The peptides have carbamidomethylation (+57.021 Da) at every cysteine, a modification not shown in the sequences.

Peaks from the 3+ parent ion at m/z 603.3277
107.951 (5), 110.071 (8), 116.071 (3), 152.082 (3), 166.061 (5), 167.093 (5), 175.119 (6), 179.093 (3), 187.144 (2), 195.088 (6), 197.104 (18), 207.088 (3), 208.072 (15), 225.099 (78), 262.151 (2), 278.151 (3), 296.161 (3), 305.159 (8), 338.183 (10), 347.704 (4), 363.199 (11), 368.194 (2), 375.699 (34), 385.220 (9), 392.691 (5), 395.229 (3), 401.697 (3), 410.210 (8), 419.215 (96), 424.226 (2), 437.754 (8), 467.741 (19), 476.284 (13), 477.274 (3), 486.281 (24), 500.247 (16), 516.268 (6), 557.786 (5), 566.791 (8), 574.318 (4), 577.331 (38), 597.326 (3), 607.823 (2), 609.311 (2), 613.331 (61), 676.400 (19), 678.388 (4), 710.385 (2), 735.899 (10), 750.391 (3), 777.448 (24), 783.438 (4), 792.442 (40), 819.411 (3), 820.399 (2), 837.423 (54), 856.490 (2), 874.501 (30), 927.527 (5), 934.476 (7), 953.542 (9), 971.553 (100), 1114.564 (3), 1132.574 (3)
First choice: SHLDRIDPPTVTITSR (confidence 99%)
Modified residues: none; Molecular formula: C77H130N24O26; Precursor error: +1.4 ppm; Bond coverage: 14 of 15; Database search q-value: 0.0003; Taxon: Mus musculus; Observed mass: 1806.961 Da; Order taken from the database: I6-D7
Peak assignments: 175.119: y1; 262.151: y2; 363.199: y3; 476.284: y4; 577.331: y5; 676.400: y6; 777.448: y7; 874.501: y8; 437.754: y8^2+; 971.553: y9; 486.281: y9^2+; 678.388: y12^2+; 735.899: y13^2+; 792.442: y14^2+; 574.318: y15^3+; 225.099: b2; 338.183: b3; 609.311: b5; 305.159: b5^2+; 837.423: b7; 419.215: b7^2+; 934.476: b8; 467.741: b8^2+; 516.268: b9^2+; 1132.574: b10; 566.791: b10^2+; 856.490: y8-H2O; 953.542: y9-H2O; 477.274: y9-H2O^2+; 783.438: y14-H2O^2+; 207.088: b2-H2O; 819.411: b7-H2O; 820.399: b7-NH3; 410.210: b7-H2O^2+; 1114.564: b10-H2O; 557.786: b10-H2O^2+; 197.104: a2; 597.326: precursor-H2O^3+; 278.151: internal PPT-H2O; 296.161: internal PPT; 385.220: internal LDR; 395.229: internal PPTV; 500.247: internal DRID; 110.071: imm. H

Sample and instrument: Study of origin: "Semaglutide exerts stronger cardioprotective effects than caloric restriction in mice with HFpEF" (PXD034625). The analysed material came from Mus musculus. Experimental condition: material: blood plasma. Proteins were proteolysed with trypsin. Tandem mass spectra were obtained by HCD.